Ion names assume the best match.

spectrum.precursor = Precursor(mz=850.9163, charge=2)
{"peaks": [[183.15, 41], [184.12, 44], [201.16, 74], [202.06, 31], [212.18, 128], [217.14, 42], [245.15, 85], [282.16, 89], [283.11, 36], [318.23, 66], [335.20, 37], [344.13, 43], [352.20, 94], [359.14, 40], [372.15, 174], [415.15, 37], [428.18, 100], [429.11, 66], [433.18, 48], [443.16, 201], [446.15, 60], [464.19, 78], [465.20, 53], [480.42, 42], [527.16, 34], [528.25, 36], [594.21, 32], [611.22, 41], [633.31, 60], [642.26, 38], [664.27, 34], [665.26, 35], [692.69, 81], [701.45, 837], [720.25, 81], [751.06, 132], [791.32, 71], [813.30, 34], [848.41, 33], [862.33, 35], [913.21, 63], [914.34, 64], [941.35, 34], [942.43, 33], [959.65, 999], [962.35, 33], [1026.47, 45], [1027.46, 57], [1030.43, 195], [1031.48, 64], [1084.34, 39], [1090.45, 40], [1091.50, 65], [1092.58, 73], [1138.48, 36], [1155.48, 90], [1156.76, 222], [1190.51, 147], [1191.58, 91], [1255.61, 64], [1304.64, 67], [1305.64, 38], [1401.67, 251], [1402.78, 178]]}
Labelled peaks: y3 +GNK = 318.23, y4 +D = 433.18, y6 +SL = 633.31, y7 +S = 720.25, y8 +A = 791.32, y9 +A = 862.33, y10 +P = 959.65, y10(2+) = 480.42, y11 +A = 1030.43, y12 +C(+57.02) = 1190.51, y13 +N = 1304.64, y14 +P = 1401.67, y14(2+) = 701.45, y15(2+) +V = 751.06, b2 +IS = 201.16, b12 = 1155.48, y4-H2O = 415.15, y5-H2O = 528.25, y10-H2O = 941.35, b2-H2O = 183.15, b3-H2O = 282.16, b12-NH3 = 1138.48, y11+i = 1031.48, y12+i = 1191.58, y13+i = 1305.64, y14+i = 1402.78
Peptide: ISVPNC(+57.02)APAASSLDGNK
Est. probability: 99%
Lower-ranked matches: none in contention
Modifications: carbamidomethylation on C6 | Chemical formula: C70H117N21O26S | Calculated mass: 1699.8199 Da | Bonds covered: 13 of 16 | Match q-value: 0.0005 | Protein: A-kinase anchor protein 13 (AKAP13, Q12802) | Location: 531-547 | Protein's organism: Homo sapiens | Measured neutral mass: 1699.818 Da | Residues whose order the peaks leave open: I1-S2, G15-K17

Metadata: The study's record names Homo sapiens and Human coronavirus OC43. Conditions of this sample: strain: HEK293; material: cells. Protease for the digest: trypsin. Instrument: Orbitrap Fusion Lumos (fragmentation by HCD). MS2 resolution: low (0.5 m/z tolerance).